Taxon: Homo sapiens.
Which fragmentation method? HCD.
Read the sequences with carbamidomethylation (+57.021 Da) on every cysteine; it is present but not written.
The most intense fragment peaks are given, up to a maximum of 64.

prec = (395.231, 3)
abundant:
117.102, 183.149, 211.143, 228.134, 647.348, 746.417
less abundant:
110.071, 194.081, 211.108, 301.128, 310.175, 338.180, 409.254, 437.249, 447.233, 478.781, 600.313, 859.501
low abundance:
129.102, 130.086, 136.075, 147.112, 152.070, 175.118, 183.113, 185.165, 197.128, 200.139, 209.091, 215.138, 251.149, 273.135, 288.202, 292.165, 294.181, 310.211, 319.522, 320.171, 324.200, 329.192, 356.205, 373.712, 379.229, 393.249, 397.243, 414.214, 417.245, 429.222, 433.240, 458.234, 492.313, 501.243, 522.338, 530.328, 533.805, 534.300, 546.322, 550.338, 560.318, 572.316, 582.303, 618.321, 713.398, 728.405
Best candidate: VQPIVSLHYK
Posterior probability: 0.99
Elemental formula: C56H90N14O14
Calculated mass: 1182.6761 Da
Intensity explained: 77%
Backbone bonds with an ion: 8 of 9
Source protein: OX-2 membrane glycoprotein (CD200, P41217)
Location: 141-150
Organism: Homo sapiens
Precursor neutral mass: 1182.671 Da
Peak labels:
y6 746.417
internal PI-CO 183.149
y5 647.348
internal PI 211.143
b2 228.134
y7 859.501
b2-NH3 211.108
y3 447.233
y8++ 478.781
internal VSLH 437.249
y2 310.175
immonium H 110.071
internal SLH 338.180
internal HY 301.128
internal SLHY 501.243
y4 560.318
internal PIV 310.211
y8+++ 319.522
y1 147.112
y1-H2O 129.102
y6-H2O 728.405
y1-NH3 130.086
y9-NH3++ 534.300
immonium Y 136.075
y9-H2O++ 533.805
internal HY-CO 273.135
internal LH 251.149
y6++ 373.712
a2 200.139
internal SLH-H2O 320.171
y3-H2O 429.222
internal PIVS 397.243
y2-H2O 292.165
internal LHY 414.214